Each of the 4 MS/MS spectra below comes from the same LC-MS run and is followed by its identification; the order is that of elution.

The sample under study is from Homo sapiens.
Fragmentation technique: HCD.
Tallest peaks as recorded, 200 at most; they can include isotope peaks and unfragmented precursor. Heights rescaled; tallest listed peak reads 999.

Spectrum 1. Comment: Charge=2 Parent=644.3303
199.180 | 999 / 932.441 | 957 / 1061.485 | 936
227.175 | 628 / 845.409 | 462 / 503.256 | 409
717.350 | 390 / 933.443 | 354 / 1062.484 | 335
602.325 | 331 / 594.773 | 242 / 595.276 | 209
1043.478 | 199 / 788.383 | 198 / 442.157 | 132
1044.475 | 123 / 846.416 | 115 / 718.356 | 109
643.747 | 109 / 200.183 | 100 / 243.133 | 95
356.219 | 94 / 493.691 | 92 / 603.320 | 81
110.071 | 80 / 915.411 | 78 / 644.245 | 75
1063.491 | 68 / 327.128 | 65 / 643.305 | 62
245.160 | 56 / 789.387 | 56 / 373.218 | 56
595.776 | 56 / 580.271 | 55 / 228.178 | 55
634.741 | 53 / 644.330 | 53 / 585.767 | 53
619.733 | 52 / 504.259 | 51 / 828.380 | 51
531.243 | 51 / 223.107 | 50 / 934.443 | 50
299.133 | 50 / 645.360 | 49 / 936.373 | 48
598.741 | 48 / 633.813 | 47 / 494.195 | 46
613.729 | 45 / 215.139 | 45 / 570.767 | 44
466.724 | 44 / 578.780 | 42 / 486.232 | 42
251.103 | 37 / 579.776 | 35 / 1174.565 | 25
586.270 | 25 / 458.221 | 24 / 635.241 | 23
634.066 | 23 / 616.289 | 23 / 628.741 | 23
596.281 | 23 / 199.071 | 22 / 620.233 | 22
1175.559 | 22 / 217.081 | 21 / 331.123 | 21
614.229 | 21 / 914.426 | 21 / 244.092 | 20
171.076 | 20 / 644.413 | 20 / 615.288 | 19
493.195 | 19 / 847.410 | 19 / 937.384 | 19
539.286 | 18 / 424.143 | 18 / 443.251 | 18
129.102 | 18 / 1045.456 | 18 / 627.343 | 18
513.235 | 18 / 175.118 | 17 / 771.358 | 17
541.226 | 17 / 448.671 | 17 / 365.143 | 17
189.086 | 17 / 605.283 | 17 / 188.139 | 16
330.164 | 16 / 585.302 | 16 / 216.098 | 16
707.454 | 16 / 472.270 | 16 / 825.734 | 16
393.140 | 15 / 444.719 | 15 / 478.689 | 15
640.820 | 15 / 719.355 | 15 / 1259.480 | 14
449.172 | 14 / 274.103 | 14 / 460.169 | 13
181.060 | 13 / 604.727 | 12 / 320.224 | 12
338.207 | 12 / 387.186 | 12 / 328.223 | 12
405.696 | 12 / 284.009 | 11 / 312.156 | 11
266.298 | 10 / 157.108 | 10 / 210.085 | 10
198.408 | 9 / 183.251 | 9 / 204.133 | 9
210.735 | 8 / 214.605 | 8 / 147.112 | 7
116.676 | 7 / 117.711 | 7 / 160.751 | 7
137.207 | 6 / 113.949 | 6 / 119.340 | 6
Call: LLESGADVNQGKG [99%]
PTMs: none
Calculated mass: 1286.6466 Da
Error: -0.5 ppm
Protein match: Ankyrin repeat and SOCS box protein 9 (ASB9, Q96DX5)
Annotation:
189.09 int. ES-CO
199.07 int. ES-H2O
199.18 a2
200.18 a2 iso1
204.13 y2
215.14 int. LE-CO
216.10 int. SGA
217.08 int. ES
227.18 b2
228.18 b2 iso1
243.13 int. LE
244.09 int. GAD
274.10 int. ESG
312.16 int. LES-H2O
328.22 a3
330.16 int. LES
331.12 int. SGAD
338.21 b3-H2O
356.22 b3
387.19 int. LESG
443.25 b4
466.72 y10^2
486.23 y5-NH3
503.26 y5
504.26 y5 iso1
531.24 y11^2
578.78 y12-H2O^2
585.30 y6-NH3
602.33 y6
644.33 p^2
717.35 y7
718.36 y7 iso1
719.36 y7 iso2
771.36 y8-NH3
788.38 y8
789.39 y8 iso1
828.38 y9-NH3
845.41 y9
846.42 y9 iso1
914.43 y10-H2O
915.41 y10-NH3
932.44 y10
933.44 y10 iso1
934.44 y10 iso2
1043.48 y11-H2O
1044.48 y11-H2O iso1
1061.49 y11
1062.48 y11 iso1
1063.49 y11 iso2
1174.57 y12
1175.56 y12 iso1

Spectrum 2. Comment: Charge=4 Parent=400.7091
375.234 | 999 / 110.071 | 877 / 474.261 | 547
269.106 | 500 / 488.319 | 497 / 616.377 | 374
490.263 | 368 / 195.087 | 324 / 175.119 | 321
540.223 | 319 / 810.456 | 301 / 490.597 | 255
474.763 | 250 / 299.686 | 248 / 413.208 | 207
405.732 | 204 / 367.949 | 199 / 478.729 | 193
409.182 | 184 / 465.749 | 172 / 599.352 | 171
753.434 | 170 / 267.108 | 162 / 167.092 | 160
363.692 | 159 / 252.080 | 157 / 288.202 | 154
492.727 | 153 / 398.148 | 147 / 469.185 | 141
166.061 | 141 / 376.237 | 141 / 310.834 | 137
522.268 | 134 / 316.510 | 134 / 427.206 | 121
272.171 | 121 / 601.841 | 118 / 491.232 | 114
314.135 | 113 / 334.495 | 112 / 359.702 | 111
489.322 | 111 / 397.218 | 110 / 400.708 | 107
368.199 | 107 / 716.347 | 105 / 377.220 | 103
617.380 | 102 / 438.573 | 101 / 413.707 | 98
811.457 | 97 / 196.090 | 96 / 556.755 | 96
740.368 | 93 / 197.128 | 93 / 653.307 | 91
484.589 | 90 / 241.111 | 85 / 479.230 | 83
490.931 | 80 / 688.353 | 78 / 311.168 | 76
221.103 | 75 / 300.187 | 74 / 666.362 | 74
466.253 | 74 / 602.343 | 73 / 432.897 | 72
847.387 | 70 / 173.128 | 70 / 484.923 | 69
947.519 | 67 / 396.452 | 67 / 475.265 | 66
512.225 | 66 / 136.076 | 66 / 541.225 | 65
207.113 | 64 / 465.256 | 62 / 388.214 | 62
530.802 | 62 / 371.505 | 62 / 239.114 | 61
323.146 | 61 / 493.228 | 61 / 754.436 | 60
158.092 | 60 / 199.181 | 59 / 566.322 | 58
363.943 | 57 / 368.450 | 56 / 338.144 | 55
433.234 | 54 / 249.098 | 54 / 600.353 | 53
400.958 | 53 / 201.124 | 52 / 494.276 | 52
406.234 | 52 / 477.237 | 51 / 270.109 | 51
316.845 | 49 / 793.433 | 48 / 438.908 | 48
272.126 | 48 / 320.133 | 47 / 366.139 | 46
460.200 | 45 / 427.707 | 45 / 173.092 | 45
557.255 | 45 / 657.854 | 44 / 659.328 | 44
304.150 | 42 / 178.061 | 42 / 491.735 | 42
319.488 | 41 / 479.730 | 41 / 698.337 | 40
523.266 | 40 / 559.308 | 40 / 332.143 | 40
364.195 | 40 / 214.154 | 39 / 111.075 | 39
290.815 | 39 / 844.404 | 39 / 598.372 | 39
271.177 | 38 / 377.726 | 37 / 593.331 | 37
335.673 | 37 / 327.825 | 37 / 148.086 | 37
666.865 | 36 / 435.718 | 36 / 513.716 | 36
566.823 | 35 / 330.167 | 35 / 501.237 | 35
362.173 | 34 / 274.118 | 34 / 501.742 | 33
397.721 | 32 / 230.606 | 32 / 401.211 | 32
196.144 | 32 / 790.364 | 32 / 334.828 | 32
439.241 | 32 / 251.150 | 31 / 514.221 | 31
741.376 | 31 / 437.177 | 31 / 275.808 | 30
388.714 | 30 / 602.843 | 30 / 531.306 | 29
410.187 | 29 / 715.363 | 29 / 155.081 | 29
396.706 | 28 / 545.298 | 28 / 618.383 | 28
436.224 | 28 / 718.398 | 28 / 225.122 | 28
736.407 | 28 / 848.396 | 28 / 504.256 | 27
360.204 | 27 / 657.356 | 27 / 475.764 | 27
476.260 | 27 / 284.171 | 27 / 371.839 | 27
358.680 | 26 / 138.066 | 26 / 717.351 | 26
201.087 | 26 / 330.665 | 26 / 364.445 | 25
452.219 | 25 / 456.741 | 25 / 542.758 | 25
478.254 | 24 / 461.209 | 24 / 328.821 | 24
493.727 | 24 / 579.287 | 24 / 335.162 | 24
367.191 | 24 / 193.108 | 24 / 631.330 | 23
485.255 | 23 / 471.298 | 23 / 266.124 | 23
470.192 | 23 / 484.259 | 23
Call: MHEAAIHGHQLSLR [99%]
PTMs: none
Calculated mass: 1598.8100 Da
Error: -1.7 ppm
Protein match: Ankyrin repeat and SOCS box protein 9 (ASB9, Q96DX5)
Annotation:
110.07 H immonium
111.08 H immonium iso1
158.09 y1-NH3
167.09 int. HG-CO
173.09 int. EA-CO
173.13 int. LS-CO
175.12 y1
195.09 int. HG
196.09 int. HG iso1
201.09 int. EA
201.12 int. LS
239.11 int. HE-CO
241.11 a2
249.10 int. HE-H2O
251.15 int. IH
266.12 int. HQ
267.11 int. HE
269.11 b2
270.11 b2 iso1
271.18 y2-NH3
272.13 int. EAA
288.20 y2
299.69 y5-H2O^2
300.19 y5-H2O^2 iso1
316.51 y8^3
316.85 y8^3 iso1
320.13 int. HEA-H2O
323.15 int. GHQ
328.82 b9^3
338.14 int. HEA
367.95 y13^4
368.20 y13^4 iso1
368.45 y13^4 iso2
371.51 b10^3
371.84 b10^3 iso1
375.23 y3
376.24 y3 iso1
377.22 y6^2
377.73 y6^2 iso1
396.45 p-NH3^4
396.71 p-NH3^4 iso1
397.22 y7-NH3^2
397.72 y7-NH3^2 iso1
398.15 b3
400.71 p^4
400.96 p^4 iso1
401.21 p^4 iso2
405.73 y7^2
406.23 y7^2 iso1
409.18 int. HEAA
410.19 int. HEAA iso1
465.26 y8-H2O^2
465.75 y8-NH3^2
466.25 y8-NH3^2 iso1
469.19 b4
470.19 b4 iso1
474.26 y8^2
474.76 y8^2 iso1
475.27 y8^2 iso2
475.76 y8^2 iso3
488.32 y4
489.32 y4 iso1
490.26 y13^3
490.60 y13^3 iso1
490.93 y13^3 iso2
492.73 b9^2
493.23 b9^2 iso1
493.73 b9^2 iso2
512.23 a5
530.80 y9^2
531.31 y9^2 iso1
540.22 b5
541.23 b5 iso1
556.76 b10^2
557.26 b10^2 iso1
566.32 y10^2
566.82 y10^2 iso1
593.33 y11-NH3^2
599.35 y5-NH3
600.35 y5-NH3 iso1
601.84 y11^2
602.34 y11^2 iso1
602.84 y11^2 iso2
616.38 y5
617.38 y5 iso1
618.38 y5 iso2
653.31 b6
657.36 y12-H2O^2
657.85 y12-NH3^2
666.36 y12^2
666.87 y12^2 iso1
736.41 y6-NH3
753.43 y6
754.44 y6 iso1
790.36 b7
793.43 y7-NH3
810.46 y7
811.46 y7 iso1
847.39 b8
848.40 b8 iso1
947.52 y8

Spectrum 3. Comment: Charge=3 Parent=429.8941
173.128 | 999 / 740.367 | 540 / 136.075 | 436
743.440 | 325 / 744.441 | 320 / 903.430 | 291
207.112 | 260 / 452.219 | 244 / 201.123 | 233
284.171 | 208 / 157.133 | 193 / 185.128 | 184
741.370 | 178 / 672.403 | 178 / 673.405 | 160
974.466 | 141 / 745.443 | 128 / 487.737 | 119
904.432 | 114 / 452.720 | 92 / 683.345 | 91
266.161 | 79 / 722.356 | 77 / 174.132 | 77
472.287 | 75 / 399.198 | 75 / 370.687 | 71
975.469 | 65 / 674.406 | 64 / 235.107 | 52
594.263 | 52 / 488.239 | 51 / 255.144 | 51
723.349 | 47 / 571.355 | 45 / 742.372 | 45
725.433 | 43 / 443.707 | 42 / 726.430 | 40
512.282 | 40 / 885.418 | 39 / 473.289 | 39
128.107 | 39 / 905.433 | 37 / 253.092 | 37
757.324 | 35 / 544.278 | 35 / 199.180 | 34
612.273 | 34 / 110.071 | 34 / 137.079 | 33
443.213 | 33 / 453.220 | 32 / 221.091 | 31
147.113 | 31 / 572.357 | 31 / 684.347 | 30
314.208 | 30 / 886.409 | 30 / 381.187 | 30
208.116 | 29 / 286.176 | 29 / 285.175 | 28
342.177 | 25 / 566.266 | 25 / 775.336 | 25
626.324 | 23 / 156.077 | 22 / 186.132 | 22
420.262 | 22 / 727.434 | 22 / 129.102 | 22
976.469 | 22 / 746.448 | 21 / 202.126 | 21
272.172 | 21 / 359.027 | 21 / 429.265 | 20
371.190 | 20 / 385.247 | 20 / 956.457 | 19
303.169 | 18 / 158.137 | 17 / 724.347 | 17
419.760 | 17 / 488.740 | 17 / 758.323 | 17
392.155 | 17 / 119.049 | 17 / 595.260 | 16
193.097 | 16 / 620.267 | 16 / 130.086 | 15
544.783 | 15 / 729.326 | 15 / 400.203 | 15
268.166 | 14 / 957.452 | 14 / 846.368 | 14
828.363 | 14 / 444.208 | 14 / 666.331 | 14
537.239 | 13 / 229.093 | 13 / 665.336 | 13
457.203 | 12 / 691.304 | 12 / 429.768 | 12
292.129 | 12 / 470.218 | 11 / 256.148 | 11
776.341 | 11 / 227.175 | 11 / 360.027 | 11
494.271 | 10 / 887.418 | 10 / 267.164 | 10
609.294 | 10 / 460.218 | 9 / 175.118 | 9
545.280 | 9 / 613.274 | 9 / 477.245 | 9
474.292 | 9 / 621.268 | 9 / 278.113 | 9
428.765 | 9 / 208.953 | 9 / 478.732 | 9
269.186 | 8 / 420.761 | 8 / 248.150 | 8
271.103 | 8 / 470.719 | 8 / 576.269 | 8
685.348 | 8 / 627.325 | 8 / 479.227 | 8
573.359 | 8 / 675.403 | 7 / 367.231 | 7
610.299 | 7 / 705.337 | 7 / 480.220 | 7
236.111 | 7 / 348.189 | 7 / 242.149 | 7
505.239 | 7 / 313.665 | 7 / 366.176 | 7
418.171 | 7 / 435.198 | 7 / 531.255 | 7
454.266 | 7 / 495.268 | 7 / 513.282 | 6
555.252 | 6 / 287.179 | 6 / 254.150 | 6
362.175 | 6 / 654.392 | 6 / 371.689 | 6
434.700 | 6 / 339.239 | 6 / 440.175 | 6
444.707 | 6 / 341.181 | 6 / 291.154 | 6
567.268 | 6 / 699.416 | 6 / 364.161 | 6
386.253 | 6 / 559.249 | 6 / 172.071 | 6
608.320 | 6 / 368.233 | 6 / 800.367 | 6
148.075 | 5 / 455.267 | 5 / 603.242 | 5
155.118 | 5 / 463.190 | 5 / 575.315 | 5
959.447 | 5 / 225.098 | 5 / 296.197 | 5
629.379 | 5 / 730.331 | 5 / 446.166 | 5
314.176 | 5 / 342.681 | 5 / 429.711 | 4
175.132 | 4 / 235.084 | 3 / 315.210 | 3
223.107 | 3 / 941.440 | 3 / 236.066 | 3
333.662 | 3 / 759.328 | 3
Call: SLIAYGGNIDHK [99%]
PTMs: none
Calculated mass: 1286.6619 Da
Error: -1.1 ppm
Protein match: Ankyrin repeat and SOCS box protein 9 (ASB9, Q96DX5)
Annotation:
110.07 H immonium
129.10 y1-H2O
130.09 y1-NH3
136.08 Y immonium
137.08 Y immonium iso1
147.11 y1
157.13 int. IA-CO
158.14 int. IA-CO iso1
172.07 int. GN
173.13 a2
174.13 a2 iso1
185.13 int. IA
186.13 int. IA iso1
193.10 int. YG-CO
199.18 int. LI-CO
201.12 b2
202.13 b2 iso1
207.11 int. AY-CO
208.12 int. AY-CO iso1
221.09 int. YG
225.10 int. DH-CO
227.18 int. LI
229.09 int. GGN
235.11 int. AY
236.11 int. AY iso1
253.09 int. DH
266.16 y2-H2O
267.16 y2-H2O iso1
278.11 int. YGG
284.17 y2
285.18 y2 iso1
292.13 int. AYG
296.20 b3-H2O
313.67 y5^2
314.21 b3
315.21 b3 iso1
333.66 y6-NH3^2
342.18 y6^2
342.68 y6^2 iso1
348.19 int. IAY
362.18 y7-NH3^2
366.18 int. IDH
367.23 b4-H2O
370.69 y7^2
371.19 y7^2 iso1
371.69 y7^2 iso2
381.19 y3-H2O
385.25 b4
386.25 b4 iso1
392.16 int. YGGN
399.20 y3
400.20 y3 iso1
443.21 y8-H2O^2
443.71 y8-NH3^2
444.21 y8-NH3^2 iso1
444.71 y8-NH3^2 iso2
452.22 y8^2
452.72 y8^2 iso1
453.22 y8^2 iso2
478.73 y9-H2O^2
479.23 y9-NH3^2
480.22 int. NIDH
487.74 y9^2
488.24 y9^2 iso1
488.74 y9^2 iso2
494.27 y4-H2O
512.28 y4
513.28 y4 iso1
544.28 y10^2
544.78 y10^2 iso1
545.28 y10^2 iso2
608.32 y5-H2O
609.29 y5-NH3
610.30 y5-NH3 iso1
626.32 y5
627.33 y5 iso1
665.34 y6-H2O
683.35 y6
684.35 y6 iso1
685.35 y6 iso2
722.36 y7-H2O
740.37 y7
741.37 y7 iso1
742.37 y7 iso2
885.42 y8-H2O
886.41 y8-NH3
887.42 y8-NH3 iso1
903.43 y8
904.43 y8 iso1
905.43 y8 iso2
956.46 y9-H2O
957.45 y9-H2O iso1
974.47 y9
975.47 y9 iso1
976.47 y9 iso2

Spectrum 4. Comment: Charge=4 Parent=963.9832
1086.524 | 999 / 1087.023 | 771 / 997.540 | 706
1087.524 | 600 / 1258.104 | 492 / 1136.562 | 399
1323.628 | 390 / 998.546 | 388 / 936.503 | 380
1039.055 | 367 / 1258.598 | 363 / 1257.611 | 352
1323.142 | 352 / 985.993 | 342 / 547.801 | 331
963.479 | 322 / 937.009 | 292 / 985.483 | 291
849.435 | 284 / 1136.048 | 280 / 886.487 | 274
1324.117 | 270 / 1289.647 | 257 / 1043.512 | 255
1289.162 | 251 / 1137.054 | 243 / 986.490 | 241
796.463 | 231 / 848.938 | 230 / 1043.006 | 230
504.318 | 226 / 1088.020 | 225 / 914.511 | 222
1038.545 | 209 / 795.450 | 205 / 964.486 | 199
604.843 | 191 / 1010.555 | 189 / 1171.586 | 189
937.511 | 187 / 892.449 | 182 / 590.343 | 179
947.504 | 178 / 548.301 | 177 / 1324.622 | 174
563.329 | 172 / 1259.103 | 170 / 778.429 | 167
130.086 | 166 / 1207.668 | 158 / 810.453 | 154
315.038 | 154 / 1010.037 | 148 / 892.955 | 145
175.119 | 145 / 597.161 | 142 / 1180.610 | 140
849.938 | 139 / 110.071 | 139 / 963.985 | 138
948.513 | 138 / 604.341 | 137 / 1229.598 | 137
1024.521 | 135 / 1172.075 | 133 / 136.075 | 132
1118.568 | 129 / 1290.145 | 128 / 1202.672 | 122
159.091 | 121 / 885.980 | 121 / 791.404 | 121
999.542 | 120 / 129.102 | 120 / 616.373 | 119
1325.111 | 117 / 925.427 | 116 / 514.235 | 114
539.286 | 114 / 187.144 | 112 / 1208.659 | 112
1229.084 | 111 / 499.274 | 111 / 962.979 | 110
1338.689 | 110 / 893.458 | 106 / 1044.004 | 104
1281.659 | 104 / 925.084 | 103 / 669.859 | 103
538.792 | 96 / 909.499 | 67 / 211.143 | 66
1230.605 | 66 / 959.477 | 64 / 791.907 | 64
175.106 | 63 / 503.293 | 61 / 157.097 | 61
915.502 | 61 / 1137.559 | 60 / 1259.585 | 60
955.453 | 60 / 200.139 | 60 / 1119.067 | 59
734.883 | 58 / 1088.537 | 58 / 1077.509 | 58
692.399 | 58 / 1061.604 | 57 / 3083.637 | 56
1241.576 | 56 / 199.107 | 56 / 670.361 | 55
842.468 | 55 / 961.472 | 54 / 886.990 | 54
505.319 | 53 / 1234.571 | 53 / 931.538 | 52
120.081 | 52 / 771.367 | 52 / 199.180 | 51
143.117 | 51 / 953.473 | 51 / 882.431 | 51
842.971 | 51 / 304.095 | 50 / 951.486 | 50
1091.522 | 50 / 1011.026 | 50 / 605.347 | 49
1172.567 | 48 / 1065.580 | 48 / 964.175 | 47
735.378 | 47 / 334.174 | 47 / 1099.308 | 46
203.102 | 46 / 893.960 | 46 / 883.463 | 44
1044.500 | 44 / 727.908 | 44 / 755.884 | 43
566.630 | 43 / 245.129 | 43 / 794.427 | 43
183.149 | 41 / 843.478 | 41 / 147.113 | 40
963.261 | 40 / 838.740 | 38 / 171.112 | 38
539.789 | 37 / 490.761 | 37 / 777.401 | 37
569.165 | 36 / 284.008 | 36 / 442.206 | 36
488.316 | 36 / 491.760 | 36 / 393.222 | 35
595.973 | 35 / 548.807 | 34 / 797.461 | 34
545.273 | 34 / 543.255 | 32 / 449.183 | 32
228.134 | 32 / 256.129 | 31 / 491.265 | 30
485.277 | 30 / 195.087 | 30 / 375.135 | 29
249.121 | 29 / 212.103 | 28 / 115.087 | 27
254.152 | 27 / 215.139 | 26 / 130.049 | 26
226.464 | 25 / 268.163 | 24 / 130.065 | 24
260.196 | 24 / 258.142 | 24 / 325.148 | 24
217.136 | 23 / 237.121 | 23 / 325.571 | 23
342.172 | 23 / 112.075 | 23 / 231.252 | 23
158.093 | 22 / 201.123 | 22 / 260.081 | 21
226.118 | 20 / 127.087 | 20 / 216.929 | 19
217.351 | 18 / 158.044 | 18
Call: FPGIRLLSNPLMGDAVSDWSPMHEAAIHGHQLSLR [90%]
PTMs: none
Calculated mass: 3851.9352 Da
Error: -8.2 ppm
Protein match: Ankyrin repeat and SOCS box protein 9 (ASB9, Q96DX5)
Annotation:
110.07 H immonium
120.08 F immonium
158.09 y1-NH3
159.09 W immonium
175.12 y1
217.14 a2
245.13 b2
268.16 int. PGI
304.10 int. MGD
375.14 int. MGDA
393.22 int. AAIH
488.32 y4
514.24 int. PLMGD
616.37 y5
734.88 y13^2
735.38 y13^2 iso1
791.40 y14-H2O^2
791.91 y14-H2O^2 iso1
810.45 y7
838.74 y23^3
848.94 y15^2
849.44 y15^2 iso1
849.94 y15^2 iso2
882.43 y24^3
883.46 y16-H2O^2
892.45 y16^2
892.96 y16^2 iso1
893.46 y16^2 iso2
893.96 y16^2 iso3
947.50 y8
948.51 y8 iso1
959.48 p-H2O^4
963.99 p^4
985.48 y17^2
985.99 y17^2 iso1
986.49 y17^2 iso2
1043.01 y18^2
1043.51 y18^2 iso1
1077.51 y19-H2O^2
1086.52 y19^2
1087.02 y19^2 iso1
1087.52 y19^2 iso2
1088.02 y19^2 iso3
1118.57 b21-H2O^2
1119.07 b21-H2O^2 iso1
1136.05 y20^2
1171.59 y21^2
1202.67 y11
1229.08 y22^2
1257.61 y23^2
1258.10 y23^2 iso1
1258.60 y23^2 iso2
1259.10 y23^2 iso3
1323.14 y24^2